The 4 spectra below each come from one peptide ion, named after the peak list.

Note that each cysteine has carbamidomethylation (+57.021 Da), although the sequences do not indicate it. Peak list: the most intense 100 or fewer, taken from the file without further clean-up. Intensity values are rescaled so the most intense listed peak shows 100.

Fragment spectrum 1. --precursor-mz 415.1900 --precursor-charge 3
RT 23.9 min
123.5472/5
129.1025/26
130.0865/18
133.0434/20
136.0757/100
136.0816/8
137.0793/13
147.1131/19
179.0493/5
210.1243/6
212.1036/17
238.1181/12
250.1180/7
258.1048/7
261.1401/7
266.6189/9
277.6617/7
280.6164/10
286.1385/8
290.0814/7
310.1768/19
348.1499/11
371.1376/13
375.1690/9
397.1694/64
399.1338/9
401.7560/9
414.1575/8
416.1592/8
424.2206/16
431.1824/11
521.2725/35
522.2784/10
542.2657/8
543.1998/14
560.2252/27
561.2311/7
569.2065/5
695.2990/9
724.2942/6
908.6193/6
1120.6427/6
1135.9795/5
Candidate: CNREYPNYK, 99%
Modifications: only the fixed ones
Monoisotopic mass: 1242.5452 Da
From protein: Replication protein A subunit (LOC113498438, A0A7E5W1Q7)
Protein's organism: Trichoplusia ni
Interpreted peaks:
mz,ion
129.1025,y(1)-H2O
130.0865,y(1)-NH3
133.0434,a(1)
136.0757,immonium Y
137.0793,immonium Y isotope
147.1131,y(1)
212.1036,int. PN
261.1401,y(4)++
280.6164,b(4)++
310.1768,y(2)
375.1690,int. YPN
424.2206,y(3)
431.1824,b(3)
521.2725,y(4)
522.2784,y(4) isotope
542.2657,y(8)++
543.1998,b(4)-NH3
560.2252,b(4)
561.2311,b(4) isotope

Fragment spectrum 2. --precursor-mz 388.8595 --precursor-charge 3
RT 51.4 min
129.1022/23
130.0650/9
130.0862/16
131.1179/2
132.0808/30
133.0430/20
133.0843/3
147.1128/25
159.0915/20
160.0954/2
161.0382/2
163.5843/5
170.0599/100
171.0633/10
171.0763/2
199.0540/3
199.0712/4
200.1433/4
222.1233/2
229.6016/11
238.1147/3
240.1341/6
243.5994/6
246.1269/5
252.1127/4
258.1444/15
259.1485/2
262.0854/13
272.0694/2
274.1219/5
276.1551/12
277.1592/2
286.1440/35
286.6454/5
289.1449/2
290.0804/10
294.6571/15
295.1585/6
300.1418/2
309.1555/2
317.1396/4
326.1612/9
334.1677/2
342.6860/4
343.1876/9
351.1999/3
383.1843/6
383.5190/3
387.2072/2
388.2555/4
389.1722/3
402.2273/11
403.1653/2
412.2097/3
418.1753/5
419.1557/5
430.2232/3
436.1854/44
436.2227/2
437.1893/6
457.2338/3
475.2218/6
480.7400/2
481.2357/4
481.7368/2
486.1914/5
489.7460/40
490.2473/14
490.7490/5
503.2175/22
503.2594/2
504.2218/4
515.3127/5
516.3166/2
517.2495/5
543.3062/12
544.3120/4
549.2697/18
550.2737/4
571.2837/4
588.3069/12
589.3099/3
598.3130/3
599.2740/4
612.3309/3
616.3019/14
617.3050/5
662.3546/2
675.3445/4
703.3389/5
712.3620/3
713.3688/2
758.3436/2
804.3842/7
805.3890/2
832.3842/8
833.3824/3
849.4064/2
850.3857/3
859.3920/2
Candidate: WRCLLCEK, 99%
Modifications: only the fixed ones
Monoisotopic mass: 1163.5580 Da
From protein: Uncharacterized protein LOC113494730 (LOC113494730, A0A7E5VL01)
Protein's organism: Trichoplusia ni
Interpreted peaks:
mz,ion
129.1022,y(1)-H2O
130.0862,y(1)-NH3
133.0430,immonium C(cam)
147.1128,y(1)
159.0915,immonium W
160.0954,immonium W isotope
163.5843,b(2)-NH3++
243.5994,b(3)-NH3++
246.1269,int. CL-CO
252.1127,b(3)++
258.1444,y(2)-H2O
259.1485,y(2)-H2O isotope
262.0854,int. CE-CO
272.0694,int. CE-H2O
274.1219,int. CL
276.1551,y(2)
277.1592,y(2) isotope
289.1449,int. RC-CO
290.0804,int. CE
300.1418,b(4)-NH3++
317.1396,int. RC
326.1612,b(2)-NH3
343.1876,b(2)
383.1843,parent-NH3+++
383.5190,parent-NH3+++ isotope
387.2072,int. CLL
403.1653,int. LCE
418.1753,y(3)-H2O
419.1557,y(3)-NH3
430.2232,int. RCL
436.1854,y(3)
437.1893,y(3) isotope
475.2218,a(3)
480.7400,y(7)-H2O++
481.2357,y(7)-NH3++
481.7368,y(7)-NH3++ isotope
486.1914,b(3)-NH3
489.7460,y(7)++
490.2473,y(7)++ isotope
490.7490,y(7)++ 2nd isotope
503.2175,b(3)
504.2218,b(3) isotope
543.3062,int. RCLL
544.3120,int. RCLL isotope
549.2697,y(4)
550.2737,y(4) isotope
588.3069,a(4)
589.3099,a(4) isotope
599.2740,b(4)-NH3
616.3019,b(4)
617.3050,b(4) isotope
662.3546,y(5)
712.3620,b(5)-NH3
713.3688,b(5)-NH3 isotope

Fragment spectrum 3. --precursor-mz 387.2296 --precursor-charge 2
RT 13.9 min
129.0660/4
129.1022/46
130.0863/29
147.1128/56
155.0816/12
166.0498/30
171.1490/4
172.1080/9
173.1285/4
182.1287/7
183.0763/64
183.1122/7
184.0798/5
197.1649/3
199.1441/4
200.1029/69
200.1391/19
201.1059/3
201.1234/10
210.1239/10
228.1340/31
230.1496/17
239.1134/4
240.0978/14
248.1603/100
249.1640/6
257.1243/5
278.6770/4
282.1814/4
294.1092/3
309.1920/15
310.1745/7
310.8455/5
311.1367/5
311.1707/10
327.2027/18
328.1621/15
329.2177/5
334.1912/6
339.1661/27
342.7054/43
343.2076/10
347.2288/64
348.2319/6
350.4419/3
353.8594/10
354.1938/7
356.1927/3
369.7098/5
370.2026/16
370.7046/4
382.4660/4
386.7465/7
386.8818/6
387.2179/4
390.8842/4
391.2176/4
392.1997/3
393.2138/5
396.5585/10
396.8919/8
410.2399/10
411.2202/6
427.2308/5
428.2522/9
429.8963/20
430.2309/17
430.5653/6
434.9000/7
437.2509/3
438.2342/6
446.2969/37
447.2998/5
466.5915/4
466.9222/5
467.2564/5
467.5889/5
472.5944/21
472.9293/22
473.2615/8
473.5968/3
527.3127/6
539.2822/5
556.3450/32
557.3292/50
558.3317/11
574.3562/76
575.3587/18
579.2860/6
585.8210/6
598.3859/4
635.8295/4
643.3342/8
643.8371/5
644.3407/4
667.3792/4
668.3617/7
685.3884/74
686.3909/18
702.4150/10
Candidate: AQQVVTK, 99%
Modifications: none
Monoisotopic mass: 772.4443 Da
From protein: Protein purity of essence (LOC113494523, A0A7E5VK81)
Protein's organism: Trichoplusia ni
Interpreted peaks:
mz,ion
129.1022,y(1)-H2O
130.0863,y(1)-NH3
147.1128,y(1)
171.1490,int. VV-CO
172.1080,a(2)
173.1285,int. VT-CO
183.0763,b(2)-NH3
183.1122,int. VT-H2O
184.0798,b(2)-NH3 isotope
199.1441,int. VV
200.1029,b(2)
200.1391,int. QV-CO
201.1059,b(2) isotope
201.1234,int. VT
228.1340,int. QV
230.1496,y(2)-H2O
248.1603,y(2)
249.1640,y(2) isotope
257.1243,int. QQ
278.6770,y(5)-H2O++
311.1367,b(3)-NH3
327.2027,int. QVV
328.1621,b(3)
329.2177,y(3)-H2O
342.7054,y(6)-H2O++
343.2076,y(6)-H2O++ isotope
347.2288,y(3)
348.2319,y(3) isotope
356.1927,int. QQV
427.2308,b(4)
428.2522,int. QVVT
446.2969,y(4)
447.2998,y(4) isotope
556.3450,y(5)-H2O
557.3292,y(5)-NH3
558.3317,y(5)-NH3 isotope
574.3562,y(5)
575.3587,y(5) isotope
685.3884,y(6)-NH3
686.3909,y(6)-NH3 isotope
702.4150,y(6)

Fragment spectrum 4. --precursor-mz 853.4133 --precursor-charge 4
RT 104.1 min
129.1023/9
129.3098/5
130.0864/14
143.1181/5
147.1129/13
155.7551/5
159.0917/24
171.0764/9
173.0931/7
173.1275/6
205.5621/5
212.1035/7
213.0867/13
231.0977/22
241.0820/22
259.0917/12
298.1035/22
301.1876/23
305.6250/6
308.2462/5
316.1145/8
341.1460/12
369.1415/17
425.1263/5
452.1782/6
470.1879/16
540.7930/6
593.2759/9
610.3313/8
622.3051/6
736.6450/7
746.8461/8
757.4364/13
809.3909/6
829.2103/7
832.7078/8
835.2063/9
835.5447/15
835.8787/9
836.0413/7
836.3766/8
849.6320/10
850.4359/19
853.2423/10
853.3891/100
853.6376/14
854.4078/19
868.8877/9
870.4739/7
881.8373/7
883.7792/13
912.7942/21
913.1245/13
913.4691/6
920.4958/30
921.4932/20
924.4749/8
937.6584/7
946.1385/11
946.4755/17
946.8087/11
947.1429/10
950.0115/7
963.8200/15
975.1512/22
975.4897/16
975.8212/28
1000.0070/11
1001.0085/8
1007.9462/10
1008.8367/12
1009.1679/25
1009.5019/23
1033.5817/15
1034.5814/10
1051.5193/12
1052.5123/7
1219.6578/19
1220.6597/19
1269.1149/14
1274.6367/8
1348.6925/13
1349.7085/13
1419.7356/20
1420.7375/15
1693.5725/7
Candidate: EEGATSTSTSADRPCTVQIAEWIYSRVNPGK, 90%
Modifications: only the fixed ones
Monoisotopic mass: 3409.6208 Da
From protein: Constitutive coactivator of PPAR-gamma-like protein 1 isoform X1 (LOC113502610, A0A7E5WH63)
Protein's organism: Trichoplusia ni
Interpreted peaks:
mz,ion
129.1023,y(1)-H2O
130.0864,y(1)-NH3
147.1129,y(1)
159.0917,immonium W
173.0931,int. AT
212.1035,int. NP
231.0977,a(2)
241.0820,b(2)-H2O
259.0917,b(2)
298.1035,b(3)-H2O
301.1876,y(3)
316.1145,b(3)
369.1415,b(4)-H2O
470.1879,b(5)-H2O
610.3313,y(10)++
757.4364,y(7)
920.4958,y(8)
921.4932,y(8) isotope
946.1385,y(25)+++
946.4755,y(25)+++ isotope
946.8087,y(25)+++ 2nd isotope
947.1429,y(25)+++ 3rd isotope
975.1512,y(26)+++
975.4897,y(26)+++ isotope
975.8212,y(26)+++ 2nd isotope
1008.8367,y(27)+++
1009.1679,y(27)+++ isotope
1009.5019,y(27)+++ 2nd isotope
1033.5817,y(9)
1034.5814,y(9) isotope
1051.5193,y(29)+++
1219.6578,y(10)
1220.6597,y(10) isotope
1348.6925,y(11)
1419.7356,y(12)
1420.7375,y(12) isotope

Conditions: Species: Trichoplusia ni. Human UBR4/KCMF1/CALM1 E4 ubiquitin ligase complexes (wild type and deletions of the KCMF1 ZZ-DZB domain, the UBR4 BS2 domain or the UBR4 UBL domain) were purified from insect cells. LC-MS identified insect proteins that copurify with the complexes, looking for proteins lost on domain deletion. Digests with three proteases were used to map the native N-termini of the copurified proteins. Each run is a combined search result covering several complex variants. Sample conditions: strain: High Five cells; material: purified recombinant human UBR4/KCMF1/CALM1 complex with copurified insect proteins; extract: HisTrap affinity and size-exclusion purification. Peptides were produced with trypsin as the protease. Spectra were acquired by HCD fragmentation; the instrument was Orbitrap Exploris 480.